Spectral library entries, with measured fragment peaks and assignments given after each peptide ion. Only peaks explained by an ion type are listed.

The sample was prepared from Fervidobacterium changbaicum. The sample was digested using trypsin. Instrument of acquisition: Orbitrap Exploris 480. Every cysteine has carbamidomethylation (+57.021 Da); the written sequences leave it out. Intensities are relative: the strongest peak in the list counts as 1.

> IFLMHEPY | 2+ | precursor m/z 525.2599
120.081  1.000 "immonium F"
136.075  0.114 "immonium Y"
182.081  0.104 "y1"
233.165  0.815 "a2"
261.159  0.267 "b2"
279.133  0.314 "y2"
382.190  0.346 "int(LMH)"
398.149  0.343 "int(MHE)"
511.233  0.447 "int(LMHE)"
529.258  0.134 "int(FLMH)"
545.236  0.110 "y4"
676.273  0.049 "y5"
771.383  0.044 "b6"
789.359  0.097 "y6"
936.429  0.063 "y7"
Confidence in the match: 0.99

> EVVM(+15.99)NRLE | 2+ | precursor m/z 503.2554
130.050  0.076 "y1-H2O"
148.060  0.185 "y1"
201.123  1.000 "a2"
211.107  0.159 "b2-H2O"
229.119  0.285 "b2"
310.175  0.120 "b3-H2O"
357.202  0.142 "y6-CH4SO(2+)"
364.179  0.040 "b6-H2O(2+)"
389.201  0.159 "y6(2+)"
417.244  0.102 "y3"
418.188  0.054 "int(M(+15.99)NR)"
514.260  0.063 "y4-NH3"
517.254  0.047 "int(VM(+15.99)NR)"
531.287  0.582 "y4"
614.326  0.324 "y5-CH4SO"
660.317  0.052 "y5-H2O"
678.322  0.699 "y5"
713.393  0.657 "y6-CH4SO"
727.355  0.040 "b6-H2O"
777.396  0.489 "y6"
Confidence in the match: 0.99

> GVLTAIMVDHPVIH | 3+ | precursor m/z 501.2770
129.102  1.000 "a2"
145.097  0.116 "int(TA-CO)"
155.081  0.035 "int(TA-H2O)"
156.077  0.532 "y1"
157.097  0.302 "b2"
157.133  0.151 "int(AI-CO)"
169.133  0.103 "int(PV-CO)"
173.092  0.138 "int(TA)"
185.129  0.088 "int(AI)"
187.143  0.135 "int(LT-CO)"
197.128  0.223 "int(PV)"
203.121  0.048 "int(MV-CO)"
215.139  0.116 "int(LT)"
217.136  0.090 "int(IM-CO)"
231.116  0.020 "int(MV)"
245.132  0.062 "int(IM)"
253.093  0.036 "int(DH)"
268.166  0.214 "int(LTA-H2O)"
269.161  0.121 "y2"
270.180  0.049 "b3"
286.176  0.144 "int(LTA)"
301.671  0.024 "y5(2+)"
310.211  0.021 "int(PVI)"
316.170  0.031 "int(AIM)"
352.162  0.034 "int(VDH)"
368.230  0.023 "y3"
408.721  0.065 "y7(2+)"
447.269  0.040 "y4-H2O"
449.217  0.030 "int(VDHP)"
459.225  0.024 "int(IMVD)"
465.282  0.232 "y4"
474.241  0.104 "y8(2+)"
495.271  0.022 "precursor-H2O(3+)"
530.785  0.086 "y9(2+)"
566.302  0.068 "y10(2+)"
602.344  0.096 "y5"
616.832  0.044 "y11(2+)"
699.368  0.020 "y6-H2O"
717.365  0.101 "y6"
816.431  0.152 "y7"
947.477  0.275 "y8"
1060.569  0.060 "y9"
1131.586  0.023 "y10"
1132.593  0.031 "y10 isotope"
Confidence in the match: 0.99

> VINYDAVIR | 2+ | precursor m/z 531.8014
136.076  0.589 "immonium Y"
158.092  0.094 "y1-NH3"
175.119  0.686 "y1"
185.165  0.776 "a2"
213.160  0.225 "b2"
271.175  0.044 "y2-NH3"
288.202  0.141 "y2"
327.201  0.053 "b3"
387.270  0.064 "y3"
458.309  0.289 "y4"
573.334  0.156 "y5"
736.400  0.247 "y6"
775.403  0.054 "b7"
833.413  0.125 "y7-NH3"
850.439  1.000 "y7"
963.515  0.126 "y8"
Confidence in the match: 0.99

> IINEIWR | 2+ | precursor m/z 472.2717
159.092  0.136 "immonium W"
175.119  0.219 "y1"
199.180  0.572 "a2"
226.084  0.031 "int(NE-H2O)"
227.175  0.100 "b2"
244.093  0.055 "int(NE)"
344.172  0.094 "y2-NH3"
357.177  0.061 "int(INE)"
361.197  0.058 "y2"
457.254  0.039 "y3-NH3"
474.283  0.109 "y3"
603.318  0.080 "y4"
700.336  0.065 "y5-NH3"
717.367  1.000 "y5"
830.453  0.302 "y6"
Confidence in the match: 0.99

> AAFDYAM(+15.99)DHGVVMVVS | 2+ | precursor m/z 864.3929
120.080  1.000 "immonium F"
136.075  0.251 "immonium Y"
143.081  0.302 "b2"
205.117  0.619 "y2"
290.148  0.122 "b3"
330.182  0.197 "int(VVM)"
334.139  0.066 "int(AFD)"
405.176  0.195 "b4"
548.221  0.097 "b10(2+)"
548.724  0.112 "b10(2+) isotope"
568.242  0.136 "b5"
597.748  0.459 "b11(2+)"
647.275  0.295 "b12(2+)"
786.321  0.086 "b7"
1031.425  0.104 "b10-CH4SO"
1038.393  0.104 "b9"
1095.412  0.185 "b10"
1166.494  0.146 "a11"
1194.487  0.635 "b11"
1229.547  0.261 "b12-CH4SO"
1275.563  0.081 "b12-H2O"
1293.554  0.745 "b12"
1360.599  0.186 "b13-CH4SO"
1424.589  0.663 "b13"
1523.638  0.217 "b14"
Confidence in the match: 0.99